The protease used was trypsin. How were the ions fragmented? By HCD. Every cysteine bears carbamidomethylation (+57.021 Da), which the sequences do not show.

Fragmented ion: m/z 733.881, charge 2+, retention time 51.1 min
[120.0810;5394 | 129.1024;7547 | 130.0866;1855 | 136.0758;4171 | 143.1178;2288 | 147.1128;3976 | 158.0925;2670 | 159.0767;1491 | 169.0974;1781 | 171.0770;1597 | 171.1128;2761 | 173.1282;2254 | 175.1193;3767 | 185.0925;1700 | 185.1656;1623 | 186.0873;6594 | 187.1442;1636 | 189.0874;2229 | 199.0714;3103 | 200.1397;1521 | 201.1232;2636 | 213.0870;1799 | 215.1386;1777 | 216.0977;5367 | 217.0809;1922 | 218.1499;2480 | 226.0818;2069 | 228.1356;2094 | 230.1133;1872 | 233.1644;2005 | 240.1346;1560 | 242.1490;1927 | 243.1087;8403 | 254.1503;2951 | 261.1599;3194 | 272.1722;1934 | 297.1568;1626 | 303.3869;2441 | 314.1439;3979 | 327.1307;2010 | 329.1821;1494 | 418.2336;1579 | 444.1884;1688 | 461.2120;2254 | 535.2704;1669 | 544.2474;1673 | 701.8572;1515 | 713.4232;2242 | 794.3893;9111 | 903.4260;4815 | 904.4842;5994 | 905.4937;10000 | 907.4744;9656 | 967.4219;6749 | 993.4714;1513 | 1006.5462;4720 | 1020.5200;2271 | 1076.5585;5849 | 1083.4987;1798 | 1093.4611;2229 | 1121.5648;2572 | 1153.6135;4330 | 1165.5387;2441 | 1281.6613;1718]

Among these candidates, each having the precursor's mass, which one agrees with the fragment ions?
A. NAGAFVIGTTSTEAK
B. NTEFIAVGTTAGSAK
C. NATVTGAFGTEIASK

Select A (NAGAFVIGTTSTEAK).

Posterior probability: 99%
Assignments: F immonium 120.0810, y1-18 129.1024, y1-17 130.0866, y1 147.1128, a2 158.0925, b2 186.0873, y2-18 200.1397, y2-17 201.1232, y2 218.1499, b3-17 226.0818, b3 243.1087, b4 314.1439, y3-18 329.1821, b5-17 444.1884, b5 461.2120, y5 535.2704, y8 794.3893, y9 907.4744, y10 1006.5462, y11 1153.6135, y13 1281.6613